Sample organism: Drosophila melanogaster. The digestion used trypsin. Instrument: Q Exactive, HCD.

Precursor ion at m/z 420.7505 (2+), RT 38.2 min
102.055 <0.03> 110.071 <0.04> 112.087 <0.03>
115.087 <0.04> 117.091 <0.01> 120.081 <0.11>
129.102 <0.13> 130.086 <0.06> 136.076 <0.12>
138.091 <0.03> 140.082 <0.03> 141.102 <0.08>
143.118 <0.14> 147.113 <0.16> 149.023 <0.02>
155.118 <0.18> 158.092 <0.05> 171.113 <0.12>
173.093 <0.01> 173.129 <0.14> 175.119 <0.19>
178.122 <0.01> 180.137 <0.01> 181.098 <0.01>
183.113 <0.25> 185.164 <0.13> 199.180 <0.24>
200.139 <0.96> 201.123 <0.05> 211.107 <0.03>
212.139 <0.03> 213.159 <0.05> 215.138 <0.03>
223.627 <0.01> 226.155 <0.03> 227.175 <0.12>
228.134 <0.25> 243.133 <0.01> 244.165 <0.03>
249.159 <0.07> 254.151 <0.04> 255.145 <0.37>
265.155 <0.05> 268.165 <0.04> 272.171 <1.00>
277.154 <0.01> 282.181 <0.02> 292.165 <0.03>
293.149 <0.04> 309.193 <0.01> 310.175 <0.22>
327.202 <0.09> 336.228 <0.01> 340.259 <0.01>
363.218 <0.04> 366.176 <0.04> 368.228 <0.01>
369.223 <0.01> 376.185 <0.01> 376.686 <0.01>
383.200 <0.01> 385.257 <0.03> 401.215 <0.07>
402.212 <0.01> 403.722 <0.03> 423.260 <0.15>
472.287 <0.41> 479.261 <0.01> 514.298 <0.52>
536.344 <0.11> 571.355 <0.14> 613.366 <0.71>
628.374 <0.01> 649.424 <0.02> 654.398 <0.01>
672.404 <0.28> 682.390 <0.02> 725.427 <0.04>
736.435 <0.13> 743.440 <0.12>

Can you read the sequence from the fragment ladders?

Neutral precursor mass: 839.486 Da, from m/z 420.7505 at charge 2+.

Take water plus a proton (19.018) as the start and read the y series from the C-terminus:
y1 175.119: +156.101 = R
y2 272.171: +97.052 = P
y3 401.215: +129.044 = E
y4 514.298: +113.083 = L/I
y5 613.366: +99.068 = V
Step from the last y ion to MH+: 227.13 = tentatively A + R, or L/I + N, or Q + V, order unknown

b ladder from the N-terminus, baseline proton = 1.007:
b2 228.134: +227.127 = tentatively A + R, or L/I + N, or Q + V, order unknown
b3 327.202: +99.068 = V

These steps get as far as <gap 227.127>VLEPR, leaving the gaps open. Read L as L or I.

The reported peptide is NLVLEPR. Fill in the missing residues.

227.127 Da is NL, whose residues add up to 227.127.
The whole peptide comes to 839.487 Da, against 839.486 measured.

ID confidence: 99%
Assigned peaks:
imm(E)	102.055
imm(R-NH3)	112.087
y1-NH3	158.092
y1	175.119
internal LV-CO	185.164
a2	200.139
b2-NH3	211.107
internal LV	213.159
internal LE-CO	215.138
b2	228.134
internal LE	243.133
y2-NH3	255.145
y2	272.171
b3-H2O	309.193
b3-NH3	310.175
b3	327.202
y3-H2O	383.200
y3	401.215
b4-NH3	423.260
y4	514.298
y5	613.366